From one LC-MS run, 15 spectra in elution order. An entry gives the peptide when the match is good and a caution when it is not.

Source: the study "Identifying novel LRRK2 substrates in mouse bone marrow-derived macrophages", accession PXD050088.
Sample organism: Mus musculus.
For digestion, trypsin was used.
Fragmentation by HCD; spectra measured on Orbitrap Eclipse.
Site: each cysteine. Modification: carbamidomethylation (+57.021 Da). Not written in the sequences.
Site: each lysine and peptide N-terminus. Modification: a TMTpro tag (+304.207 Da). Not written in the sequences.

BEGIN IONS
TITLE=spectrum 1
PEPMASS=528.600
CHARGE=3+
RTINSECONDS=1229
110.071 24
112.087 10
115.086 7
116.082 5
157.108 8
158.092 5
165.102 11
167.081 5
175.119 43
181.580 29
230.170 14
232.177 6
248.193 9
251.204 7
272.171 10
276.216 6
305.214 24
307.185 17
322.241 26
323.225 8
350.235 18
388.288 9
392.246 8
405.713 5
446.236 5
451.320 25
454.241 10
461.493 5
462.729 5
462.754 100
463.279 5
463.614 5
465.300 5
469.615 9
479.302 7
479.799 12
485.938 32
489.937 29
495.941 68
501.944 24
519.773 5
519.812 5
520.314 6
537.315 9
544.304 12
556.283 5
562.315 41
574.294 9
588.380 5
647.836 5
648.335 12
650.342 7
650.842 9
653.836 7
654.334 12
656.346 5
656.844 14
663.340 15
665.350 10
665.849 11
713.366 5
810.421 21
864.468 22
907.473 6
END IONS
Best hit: SST(+79.97)PPRQSPSR
P(correct): 70%
Close rivals: SS(+79.97)TPPRQSPSR - 25%
Ion assignments, assuming the first: 175.119 = y1+; 446.236 = y4+; 574.294 = y5+; 462.754 = y8++; 392.246 = b1+; 157.108 = y1-H2O+; 158.092 = y1-NH3+; 556.283 = y5-H2O+; 713.366 = y6-NH3+; 810.421 = y7-NH3+; 405.713 = y7-NH3++; 907.473 = y8-NH3+; 454.241 = y8-NH3++; 562.315 = b3-H3PO4+; 656.346 = b10-H3PO4++; 495.941 = prec-H3PO4+++; 112.087 = immonium R-NH3; 305.214 = cleaved tag

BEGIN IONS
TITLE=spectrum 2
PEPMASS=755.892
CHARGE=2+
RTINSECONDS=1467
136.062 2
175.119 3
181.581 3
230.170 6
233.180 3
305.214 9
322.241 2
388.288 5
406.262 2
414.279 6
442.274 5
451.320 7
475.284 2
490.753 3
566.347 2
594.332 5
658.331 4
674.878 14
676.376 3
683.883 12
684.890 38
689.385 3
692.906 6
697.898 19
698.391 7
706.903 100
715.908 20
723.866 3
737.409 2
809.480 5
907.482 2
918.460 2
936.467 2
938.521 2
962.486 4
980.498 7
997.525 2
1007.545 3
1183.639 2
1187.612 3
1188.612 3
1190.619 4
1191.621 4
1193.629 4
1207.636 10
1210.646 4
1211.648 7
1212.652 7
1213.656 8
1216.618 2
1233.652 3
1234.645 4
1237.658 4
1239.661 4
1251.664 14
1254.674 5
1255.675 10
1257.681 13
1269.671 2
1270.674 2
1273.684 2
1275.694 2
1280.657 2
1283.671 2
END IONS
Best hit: TS(+79.97)ESRDK
P(correct): 98%
Close rivals: none in contention
Modifications: phosphorylation on S2 | Chemical formula: C47[13C]14H106N13[15N]4O24P | Theoretical neutral mass: 1509.7685 Da
Ion assignments: 451.320 = y1+; 566.347 = y2+; 809.480 = y4+; 938.521 = y5+; 406.262 = b1+; 1007.545 = y6-H3PO4+; 475.284 = b2-H3PO4+; 962.486 = b6-H3PO4+; 706.903 = prec-H3PO4++; 305.214 = cleaved tag

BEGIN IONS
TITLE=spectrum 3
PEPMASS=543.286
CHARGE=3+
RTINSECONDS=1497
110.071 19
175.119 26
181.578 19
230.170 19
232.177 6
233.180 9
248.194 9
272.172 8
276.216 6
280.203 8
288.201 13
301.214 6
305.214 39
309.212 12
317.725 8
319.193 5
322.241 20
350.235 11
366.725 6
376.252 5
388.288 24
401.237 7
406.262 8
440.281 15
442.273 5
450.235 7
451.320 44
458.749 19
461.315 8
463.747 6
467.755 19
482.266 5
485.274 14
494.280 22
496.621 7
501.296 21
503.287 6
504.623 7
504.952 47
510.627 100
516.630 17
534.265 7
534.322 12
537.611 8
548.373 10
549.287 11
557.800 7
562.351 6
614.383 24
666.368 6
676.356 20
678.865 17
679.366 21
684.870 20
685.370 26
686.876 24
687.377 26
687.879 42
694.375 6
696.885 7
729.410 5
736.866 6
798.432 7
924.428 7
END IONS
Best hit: RRDS(+79.97)DYK
P(correct): 99%
Close rivals: none in contention
Modifications: phosphorylation on S4 | Chemical formula: C54[13C]14H113N16[15N]4O23P | Theoretical neutral mass: 1626.8376 Da
Ion assignments: 451.320 = y1+; 614.383 = y2+; 729.410 = y3+; 461.315 = b1+; 309.212 = b2++; 366.725 = b3++; 798.432 = y4-H3PO4+; 401.237 = b4-H3PO4++; 458.749 = b5-H3PO4++; 510.627 = prec-H3PO4+++; 537.611 = prec-NH3+++; 305.214 = cleaved tag

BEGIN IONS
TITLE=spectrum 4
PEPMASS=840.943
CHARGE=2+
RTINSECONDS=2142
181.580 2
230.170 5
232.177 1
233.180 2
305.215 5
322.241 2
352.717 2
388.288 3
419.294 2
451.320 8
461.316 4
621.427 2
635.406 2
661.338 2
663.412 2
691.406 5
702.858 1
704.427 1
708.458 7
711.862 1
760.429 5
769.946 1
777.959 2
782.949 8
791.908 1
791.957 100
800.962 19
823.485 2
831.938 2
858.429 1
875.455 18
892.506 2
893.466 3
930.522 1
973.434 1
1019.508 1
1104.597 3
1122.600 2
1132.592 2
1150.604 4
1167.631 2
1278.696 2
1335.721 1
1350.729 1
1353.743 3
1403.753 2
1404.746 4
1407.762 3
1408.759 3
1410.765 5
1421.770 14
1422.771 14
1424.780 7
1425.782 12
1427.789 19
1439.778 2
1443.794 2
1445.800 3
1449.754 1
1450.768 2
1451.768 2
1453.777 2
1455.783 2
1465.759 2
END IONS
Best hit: RTES(+79.97)DSGLK
P(correct): 99%
Close rivals: none in contention
Modifications: phosphorylation on S4 | Chemical formula: C55[13C]14H120N15[15N]4O26P | Theoretical neutral mass: 1679.8741 Da
Ion assignments: 451.320 = y1+; 621.427 = y3+; 708.458 = y4+; 823.485 = y5+; 461.316 = b1+; 691.406 = b3+; 973.434 = b5+; 892.506 = y6-H3PO4+; 1122.600 = y8-H3PO4+; 760.429 = b4-H3PO4+; 875.455 = b5-H3PO4+; 1019.508 = b7-H3PO4+; 1132.592 = b8-H3PO4+; 663.412 = a3+; 791.957 = prec-H3PO4++; 831.938 = prec-H2O++; 305.215 = cleaved tag

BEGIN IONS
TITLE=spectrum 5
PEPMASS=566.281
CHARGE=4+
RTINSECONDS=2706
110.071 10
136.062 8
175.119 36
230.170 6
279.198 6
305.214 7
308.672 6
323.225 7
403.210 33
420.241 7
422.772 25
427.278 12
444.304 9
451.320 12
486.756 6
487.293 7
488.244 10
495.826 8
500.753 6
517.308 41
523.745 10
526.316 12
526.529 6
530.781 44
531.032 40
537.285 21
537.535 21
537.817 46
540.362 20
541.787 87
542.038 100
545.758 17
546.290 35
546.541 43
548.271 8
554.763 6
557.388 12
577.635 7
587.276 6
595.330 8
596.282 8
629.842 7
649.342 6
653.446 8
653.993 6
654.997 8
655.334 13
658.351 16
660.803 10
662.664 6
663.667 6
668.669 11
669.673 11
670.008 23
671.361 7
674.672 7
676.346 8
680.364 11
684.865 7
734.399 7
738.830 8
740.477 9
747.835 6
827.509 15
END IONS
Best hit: DRGGDTS(+79.97)DTESSIIIRR
P(correct): 85%
Close rivals: DRGGDT(+79.97)SDTESSIIIRR - 10%
Modifications: phosphorylation on S7 | Chemical formula: C82[13C]7H154N27[15N]2O37P | Theoretical neutral mass: 2261.0974 Da
Ion assignments, assuming the first: 175.119 = y1+; 444.304 = y3+; 557.388 = y4+; 279.198 = y4++; 422.772 = y7++; 487.293 = y8++; 537.817 = y9++; 595.330 = y10++; 420.241 = b1+; 403.210 = b5++; 427.278 = y3-NH3+; 540.362 = y4-NH3+; 653.446 = y5-NH3+; 740.477 = y6-NH3+; 827.509 = y7-NH3+; 629.842 = y11-H3PO4++; 680.364 = y12-H3PO4++; 308.672 = b3-NH3++; 488.244 = b7-H3PO4++; 545.758 = b8-H3PO4++; 596.282 = b9-H3PO4++; 660.803 = b10-H3PO4++; 747.835 = b12-H3PO4++; 541.787 = prec-H3PO4++++; 305.214 = cleaved tag; 542.038 = prec-H3PO4++++ M+1

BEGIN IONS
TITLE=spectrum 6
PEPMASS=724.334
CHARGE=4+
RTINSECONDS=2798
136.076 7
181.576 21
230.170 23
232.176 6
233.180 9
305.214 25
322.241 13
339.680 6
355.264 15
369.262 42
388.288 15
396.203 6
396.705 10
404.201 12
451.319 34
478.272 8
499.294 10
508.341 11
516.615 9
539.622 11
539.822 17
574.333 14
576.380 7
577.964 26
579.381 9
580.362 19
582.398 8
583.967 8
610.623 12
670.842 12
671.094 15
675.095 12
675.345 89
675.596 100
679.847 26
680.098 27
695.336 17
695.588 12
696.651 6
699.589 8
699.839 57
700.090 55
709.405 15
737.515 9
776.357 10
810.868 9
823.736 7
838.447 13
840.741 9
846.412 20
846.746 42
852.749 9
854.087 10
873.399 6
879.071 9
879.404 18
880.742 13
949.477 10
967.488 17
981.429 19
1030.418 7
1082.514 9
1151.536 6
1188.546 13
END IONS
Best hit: KPEDS(+79.97)ERDS(+79.97)DEEEEK
P(correct): 99%
Close rivals: none in contention
Modifications: phosphorylation on S5 and phosphorylation on S9 | Chemical formula: C95[13C]21H189N23[15N]6O51P2 | Theoretical neutral mass: 2893.3089 Da
Ion assignments: 451.319 = y1+; 580.362 = y2+; 709.405 = y3+; 838.447 = y4+; 967.488 = y5+; 1082.514 = y6+; 737.515 = b1+; 369.262 = b1++; 539.822 = b4++; 949.477 = y5-H2O+; 1151.536 = y7-H3PO4+; 776.357 = y10-H3PO4++; 1030.418 = y14-H3PO4++; 574.333 = b5-H3PO4++; 699.839 = prec-H3PO4++++; 305.214 = cleaved tag; 700.090 = prec-H3PO4++++ M+1

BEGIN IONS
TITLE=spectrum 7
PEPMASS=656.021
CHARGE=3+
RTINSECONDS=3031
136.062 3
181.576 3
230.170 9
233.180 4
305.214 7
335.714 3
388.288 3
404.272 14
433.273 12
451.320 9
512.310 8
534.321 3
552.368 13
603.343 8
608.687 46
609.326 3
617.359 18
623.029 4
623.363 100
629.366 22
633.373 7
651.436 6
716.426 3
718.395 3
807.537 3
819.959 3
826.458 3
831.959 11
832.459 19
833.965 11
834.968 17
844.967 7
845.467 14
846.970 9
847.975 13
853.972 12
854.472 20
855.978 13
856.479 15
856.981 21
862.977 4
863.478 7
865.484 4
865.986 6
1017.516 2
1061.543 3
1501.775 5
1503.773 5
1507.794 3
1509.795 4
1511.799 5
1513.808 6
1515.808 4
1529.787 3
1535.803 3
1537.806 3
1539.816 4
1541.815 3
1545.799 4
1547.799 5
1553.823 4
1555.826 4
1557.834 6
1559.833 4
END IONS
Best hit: QTS(+79.97)IETDRVTK
P(correct): 98%
Close rivals: none in contention
Modifications: phosphorylation on S3 | Chemical formula: C68[13C]14H143N18[15N]4O30P | Theoretical neutral mass: 1965.0429 Da
Ion assignments: 451.320 = y1+; 552.368 = y2+; 651.436 = y3+; 807.537 = y4+; 404.272 = y4++; 512.310 = y6++; 633.373 = y8++; 433.273 = b1+; 534.321 = b2+; 603.343 = b3-H3PO4+; 716.426 = b4-H3PO4+; 845.467 = b5-H3PO4+; 1061.543 = b7-H3PO4+; 609.326 = b8-H3PO4++; 623.363 = prec-H3PO4+++; 305.214 = cleaved tag

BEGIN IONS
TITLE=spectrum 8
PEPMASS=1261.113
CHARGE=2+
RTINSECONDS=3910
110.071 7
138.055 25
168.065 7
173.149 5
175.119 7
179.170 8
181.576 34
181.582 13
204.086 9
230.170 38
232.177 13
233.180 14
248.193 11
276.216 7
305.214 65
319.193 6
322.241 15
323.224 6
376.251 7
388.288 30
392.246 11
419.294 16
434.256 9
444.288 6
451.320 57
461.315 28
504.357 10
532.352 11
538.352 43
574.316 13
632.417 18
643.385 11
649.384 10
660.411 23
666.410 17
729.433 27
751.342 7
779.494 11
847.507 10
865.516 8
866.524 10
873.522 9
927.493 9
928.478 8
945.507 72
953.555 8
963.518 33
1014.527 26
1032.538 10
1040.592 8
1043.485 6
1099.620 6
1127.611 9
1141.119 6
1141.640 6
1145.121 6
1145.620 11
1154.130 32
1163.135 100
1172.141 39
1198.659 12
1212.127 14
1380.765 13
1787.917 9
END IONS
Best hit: RAQS(+79.97)TDS(+79.97)LGTSSSLQSK
P(correct): 65%
Close rivals: RAQS(+79.97)TDSLGT(+79.97)SSSLQSK - 15%; RAQST(+79.97)DS(+79.97)LGTSSSLQSK - 10%
Ion assignments, assuming the first: 451.320 = y1+; 538.352 = y2+; 666.410 = y3+; 779.494 = y4+; 866.524 = y5+; 953.555 = y6+; 1040.592 = y7+; 1141.640 = y8+; 1198.659 = y9+; 461.315 = b1+; 532.352 = b2+; 660.411 = b3+; 1043.485 = b6+; 649.384 = y3-NH3+; 1380.765 = y11-H3PO4+; 643.385 = b3-NH3+; 729.433 = b4-H3PO4+; 945.507 = b6-H3PO4+; 504.357 = a2+; 632.417 = a3+; 1212.127 = prec-H3PO4++; 305.214 = cleaved tag

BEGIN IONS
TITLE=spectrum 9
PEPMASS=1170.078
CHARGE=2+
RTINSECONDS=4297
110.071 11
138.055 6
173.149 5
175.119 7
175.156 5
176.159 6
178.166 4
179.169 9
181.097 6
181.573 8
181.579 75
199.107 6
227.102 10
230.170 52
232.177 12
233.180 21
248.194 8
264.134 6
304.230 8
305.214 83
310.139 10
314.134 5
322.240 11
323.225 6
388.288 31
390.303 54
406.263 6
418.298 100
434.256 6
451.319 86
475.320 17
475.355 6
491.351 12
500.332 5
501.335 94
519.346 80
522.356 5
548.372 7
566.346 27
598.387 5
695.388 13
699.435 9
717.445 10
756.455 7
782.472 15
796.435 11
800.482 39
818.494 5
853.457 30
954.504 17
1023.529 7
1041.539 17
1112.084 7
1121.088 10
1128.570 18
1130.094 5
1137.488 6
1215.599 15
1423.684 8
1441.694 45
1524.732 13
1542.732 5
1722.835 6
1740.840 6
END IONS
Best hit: LTPTT(+79.97)PESSSTGTEDK
P(correct): 98%
Close rivals: none in contention
Modifications: phosphorylation on T5 | Chemical formula: C83[13C]14H162N19[15N]4O40P | Theoretical neutral mass: 2338.1438 Da
Ion assignments: 451.319 = y1+; 566.346 = y2+; 695.388 = y3+; 796.435 = y4+; 853.457 = y5+; 954.504 = y6+; 1041.539 = y7+; 1128.570 = y8+; 1215.599 = y9+; 1441.694 = y11+; 418.298 = b1+; 519.346 = b2+; 717.445 = b4+; 1023.529 = y7-H2O+; 1423.684 = y11-H2O+; 1524.732 = y12-H3PO4+; 1722.835 = y14-H3PO4+; 501.335 = b2-H2O+; 598.387 = b3-H2O+; 699.435 = b4-H2O+; 800.482 = b5-H3PO4+; 390.303 = a1+; 491.351 = a2+; 1121.088 = prec-H3PO4++; 181.097 = internal TP-H2O; 199.107 = internal TP; 227.102 = internal PE; 314.134 = internal PES; 305.214 = cleaved tag

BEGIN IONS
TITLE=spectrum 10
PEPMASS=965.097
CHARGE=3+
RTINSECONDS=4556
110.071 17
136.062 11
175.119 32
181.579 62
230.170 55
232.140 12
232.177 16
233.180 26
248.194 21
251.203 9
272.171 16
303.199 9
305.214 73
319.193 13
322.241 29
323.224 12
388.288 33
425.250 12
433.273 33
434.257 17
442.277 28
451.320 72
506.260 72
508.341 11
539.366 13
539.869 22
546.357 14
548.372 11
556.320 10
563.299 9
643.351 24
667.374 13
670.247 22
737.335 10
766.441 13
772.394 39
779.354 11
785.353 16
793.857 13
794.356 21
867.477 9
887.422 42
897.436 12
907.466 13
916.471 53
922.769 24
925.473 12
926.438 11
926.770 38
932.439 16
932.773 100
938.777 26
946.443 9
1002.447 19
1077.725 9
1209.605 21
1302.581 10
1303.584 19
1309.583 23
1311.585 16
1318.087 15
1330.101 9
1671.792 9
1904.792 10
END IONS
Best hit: QFSVQAEDEREST(+79.97)DDESNPLGR
P(correct): 55%
Close rivals: QFSVQAEDERES(+79.97)TDDESNPLGR - 45%
Ion assignments, assuming the first: 175.119 = y1+; 232.140 = y2+; 442.277 = y4+; 556.320 = y5+; 643.351 = y6+; 772.394 = y7+; 887.422 = y8+; 1002.447 = y9+; 433.273 = b1+; 667.374 = b3+; 766.441 = b4+; 1209.605 = b8+; 425.250 = y4-NH3+; 793.857 = y14-H3PO4++; 897.436 = b13-H3PO4++; 932.439 = prec-H3PO4+++; 305.214 = cleaved tag; 794.356 = y14-H3PO4++ M+1

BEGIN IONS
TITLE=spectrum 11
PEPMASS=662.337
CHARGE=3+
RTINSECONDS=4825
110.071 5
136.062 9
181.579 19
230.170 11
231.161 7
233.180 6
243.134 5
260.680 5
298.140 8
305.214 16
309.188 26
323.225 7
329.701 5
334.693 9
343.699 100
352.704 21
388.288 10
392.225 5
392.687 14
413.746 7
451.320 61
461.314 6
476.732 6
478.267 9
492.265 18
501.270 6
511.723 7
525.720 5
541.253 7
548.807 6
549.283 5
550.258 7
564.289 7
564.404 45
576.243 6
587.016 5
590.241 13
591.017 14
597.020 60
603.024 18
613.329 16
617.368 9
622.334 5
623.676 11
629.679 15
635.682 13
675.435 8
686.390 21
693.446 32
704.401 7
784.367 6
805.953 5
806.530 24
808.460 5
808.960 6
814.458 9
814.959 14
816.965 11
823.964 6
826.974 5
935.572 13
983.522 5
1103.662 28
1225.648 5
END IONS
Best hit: RSS(+79.97)S(+79.97)PAELELK
P(correct): 70%
Close rivals: RS(+79.97)SS(+79.97)PAELELK - 25%
Ion assignments, assuming the first: 451.320 = y1+; 564.404 = y2+; 693.446 = y3+; 806.530 = y4+; 935.572 = y5+; 1103.662 = y7+; 461.314 = b1+; 231.161 = b1++; 525.720 = b6++; 590.241 = b7++; 675.435 = y3-H2O+; 617.368 = b3-H3PO4+; 309.188 = b3-H3PO4++; 784.367 = b4-H3PO4+; 392.687 = b4-H3PO4++; 476.732 = b6-H3PO4++; 541.253 = b7-H3PO4++; 629.679 = prec-H3PO4+++; 298.140 = internal PAE; 305.214 = cleaved tag

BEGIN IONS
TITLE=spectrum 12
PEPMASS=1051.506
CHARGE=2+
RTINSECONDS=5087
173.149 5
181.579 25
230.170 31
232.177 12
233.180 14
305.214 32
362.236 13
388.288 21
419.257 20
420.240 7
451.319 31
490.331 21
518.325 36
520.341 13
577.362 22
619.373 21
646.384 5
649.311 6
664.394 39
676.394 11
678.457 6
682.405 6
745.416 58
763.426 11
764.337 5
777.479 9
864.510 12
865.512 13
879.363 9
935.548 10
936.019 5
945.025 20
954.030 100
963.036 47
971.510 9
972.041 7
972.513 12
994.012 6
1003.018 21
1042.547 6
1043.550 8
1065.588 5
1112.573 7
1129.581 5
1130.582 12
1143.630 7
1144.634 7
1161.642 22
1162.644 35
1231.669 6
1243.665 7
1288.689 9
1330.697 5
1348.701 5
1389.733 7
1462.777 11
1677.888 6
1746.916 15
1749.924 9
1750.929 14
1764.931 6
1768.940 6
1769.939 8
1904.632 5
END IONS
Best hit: GGVTGS(+79.97)PEASISGS(+79.97)K
P(correct): 98%
Close rivals: none in contention
Modifications: phosphorylation on S6 and phosphorylation on S14 | Chemical formula: C70[13C]14H144N18[15N]4O35P2 | Theoretical neutral mass: 2100.9991 Da
Ion assignments: 451.319 = y1+; 362.236 = b1+; 419.257 = b2+; 518.325 = b3+; 619.373 = b4+; 676.394 = b5+; 520.341 = y2-H3PO4+; 577.362 = y3-H3PO4+; 664.394 = y4-H3PO4+; 777.479 = y5-H3PO4+; 864.510 = y6-H3PO4+; 935.548 = y7-H3PO4+; 1161.642 = y9-H3PO4+; 745.416 = b6-H3PO4+; 971.510 = b8-H3PO4+; 1042.547 = b9-H3PO4+; 1129.581 = b10-H3PO4+; 490.331 = a3+; 305.214 = cleaved tag; 865.512 = y6-H3PO4+ M+1; 1043.550 = b9-H3PO4+ M+1

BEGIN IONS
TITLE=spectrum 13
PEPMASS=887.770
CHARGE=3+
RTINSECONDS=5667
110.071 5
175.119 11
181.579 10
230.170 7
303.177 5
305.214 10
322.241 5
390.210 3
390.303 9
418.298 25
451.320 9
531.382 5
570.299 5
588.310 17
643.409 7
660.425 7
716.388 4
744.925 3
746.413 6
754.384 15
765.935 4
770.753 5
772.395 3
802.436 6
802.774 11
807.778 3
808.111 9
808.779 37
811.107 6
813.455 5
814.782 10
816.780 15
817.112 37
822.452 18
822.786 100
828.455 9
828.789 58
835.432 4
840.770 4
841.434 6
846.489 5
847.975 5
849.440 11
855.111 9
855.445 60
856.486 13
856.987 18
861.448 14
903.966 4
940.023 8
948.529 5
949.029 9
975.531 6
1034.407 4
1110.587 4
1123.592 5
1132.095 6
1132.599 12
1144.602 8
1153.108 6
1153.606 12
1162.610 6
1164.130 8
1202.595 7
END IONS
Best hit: LLEGEEERLRLS(+79.97)PS(+79.97)PTSQR
P(correct): 95%
Close rivals: none in contention
Modifications: phosphorylation on S12 and phosphorylation on S14 | Chemical formula: C100[13C]7H184N30[15N]2O42P2 | Theoretical neutral mass: 2660.2897 Da
Ion assignments: 175.119 = y1+; 303.177 = y2+; 390.210 = y3+; 588.310 = y5+; 418.298 = b1+; 531.382 = b2+; 660.425 = b3+; 846.489 = b5+; 975.531 = b6+; 570.299 = y5-H2O+; 754.384 = y7-H3PO4+; 813.455 = b11-NH3++; 856.486 = b12-H3PO4++; 390.303 = a1+; 855.111 = prec-H3PO4+++; 305.214 = cleaved tag; 856.987 = b12-H3PO4++ M+1

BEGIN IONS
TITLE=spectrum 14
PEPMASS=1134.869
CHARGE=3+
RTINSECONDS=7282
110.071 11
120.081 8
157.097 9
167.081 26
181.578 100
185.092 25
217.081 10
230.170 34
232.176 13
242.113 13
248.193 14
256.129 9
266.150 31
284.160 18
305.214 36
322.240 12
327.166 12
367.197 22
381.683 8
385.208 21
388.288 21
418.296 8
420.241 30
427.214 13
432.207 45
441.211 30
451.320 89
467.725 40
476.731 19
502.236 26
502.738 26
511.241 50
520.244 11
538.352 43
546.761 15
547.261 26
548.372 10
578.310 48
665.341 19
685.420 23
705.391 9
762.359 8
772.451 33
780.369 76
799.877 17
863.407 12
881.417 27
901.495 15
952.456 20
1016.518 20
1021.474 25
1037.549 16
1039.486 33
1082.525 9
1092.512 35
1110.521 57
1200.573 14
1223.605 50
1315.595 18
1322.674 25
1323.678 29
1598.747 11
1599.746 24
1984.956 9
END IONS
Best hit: DSASDTASAIVPSVTPSVDS(+79.97)DDESFSK
P(correct): 98%
Close rivals: none in contention
Modifications: phosphorylation on S20 | Chemical formula: C128[13C]14H227N30[15N]4O59P | Theoretical neutral mass: 3401.5896 Da
Ion assignments: 451.320 = y1+; 538.352 = y2+; 685.420 = y3+; 772.451 = y4+; 901.495 = y5+; 1016.518 = y6+; 420.241 = b1+; 578.310 = b3+; 665.341 = b4+; 780.369 = b5+; 881.417 = b6+; 952.456 = b7+; 1039.486 = b8+; 1110.521 = b9+; 1223.605 = b10+; 1322.674 = b11+; 1200.573 = y8-H3PO4+; 1315.595 = y9-H3PO4+; 1598.747 = y12-H3PO4+; 799.877 = y12-H3PO4++; 762.359 = b5-H2O+; 863.407 = b6-H2O+; 1021.474 = b8-H2O+; 1092.512 = b9-H2O+; 1082.525 = a9+; 157.097 = internal PS-CO; 167.081 = internal PS-H2O; 185.092 = internal PS; 217.081 = internal DT; 266.150 = internal VPS-H2O; 284.160 = internal VPS; 385.208 = internal PSVT; 120.081 = immonium F; 305.214 = cleaved tag; 1323.678 = b11+ M+1

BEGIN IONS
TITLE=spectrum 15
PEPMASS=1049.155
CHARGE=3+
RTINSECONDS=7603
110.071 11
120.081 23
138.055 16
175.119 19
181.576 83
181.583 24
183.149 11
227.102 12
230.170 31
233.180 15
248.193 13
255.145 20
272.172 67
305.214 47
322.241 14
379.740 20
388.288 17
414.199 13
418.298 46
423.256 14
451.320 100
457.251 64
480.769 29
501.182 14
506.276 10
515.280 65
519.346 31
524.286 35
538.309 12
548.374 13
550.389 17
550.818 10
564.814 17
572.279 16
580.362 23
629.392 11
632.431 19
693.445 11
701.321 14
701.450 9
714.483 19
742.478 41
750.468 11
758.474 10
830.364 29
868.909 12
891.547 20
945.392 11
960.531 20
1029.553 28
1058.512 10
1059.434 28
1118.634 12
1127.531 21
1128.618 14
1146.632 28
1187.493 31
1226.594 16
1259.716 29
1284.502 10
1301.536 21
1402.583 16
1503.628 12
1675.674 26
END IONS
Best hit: LTLS(+79.97)GSDSVILGDTTNGANDEEDGQPR
P(correct): 85%
Close rivals: LTLSGS(+79.97)DSVILGDTTNGANDEEDGQPR - 10%
Modifications: phosphorylation on S4 | Chemical formula: C119[13C]7H207N34[15N]2O55P | Theoretical neutral mass: 3144.4421 Da
Ion assignments, assuming the first: 175.119 = y1+; 272.172 = y2+; 457.251 = y4+; 572.279 = y5+; 701.321 = y6+; 830.364 = y7+; 945.392 = y8+; 1059.434 = y9+; 1187.493 = y11+; 1301.536 = y12+; 1402.583 = y13+; 1503.628 = y14+; 1675.674 = y16+; 418.298 = b1+; 519.346 = b2+; 632.431 = b3+; 1058.512 = b7+; 255.145 = y2-NH3+; 1284.502 = y12-NH3+; 701.450 = b4-H3PO4+; 758.474 = b5-H3PO4+; 960.531 = b7-H3PO4+; 1127.531 = b8-H2O+; 1146.632 = b9-H3PO4+; 1226.594 = b9-H2O+; 1259.716 = b10-H3PO4+; 305.214 = cleaved tag